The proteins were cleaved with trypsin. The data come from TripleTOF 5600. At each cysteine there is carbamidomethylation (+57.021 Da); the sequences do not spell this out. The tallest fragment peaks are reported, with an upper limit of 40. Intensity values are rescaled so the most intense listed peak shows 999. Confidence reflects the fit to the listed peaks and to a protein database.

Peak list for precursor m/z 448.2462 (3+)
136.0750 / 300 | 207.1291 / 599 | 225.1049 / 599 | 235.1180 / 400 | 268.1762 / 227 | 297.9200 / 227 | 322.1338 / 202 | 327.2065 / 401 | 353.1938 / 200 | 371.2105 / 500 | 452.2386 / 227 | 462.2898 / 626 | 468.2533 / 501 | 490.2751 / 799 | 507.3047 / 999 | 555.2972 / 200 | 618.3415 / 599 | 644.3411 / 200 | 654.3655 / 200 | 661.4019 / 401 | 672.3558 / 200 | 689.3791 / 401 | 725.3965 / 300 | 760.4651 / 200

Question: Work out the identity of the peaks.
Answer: y3 +HSK 371.2105 | y4 +P 468.2533 | y5 +S 555.2972 | y6 +V 654.3655 | y7 +A 725.3965 | b4 490.2751 | b5 +Q 618.3415 | b6 +A 689.3791 | y3-H2O 353.1938 | b6-NH3 672.3558 | a4 462.2898 | imm. Y 136.0750

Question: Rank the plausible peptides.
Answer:
1) RLGYQAVSPHSK | 0.99

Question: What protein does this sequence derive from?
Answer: Quinol oxidase subunit 2 (qoxA, P34957), residues 290 to 301.

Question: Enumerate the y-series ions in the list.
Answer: y3, y4, y5, y6 and y7.

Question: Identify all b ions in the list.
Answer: b4, b5 and b6.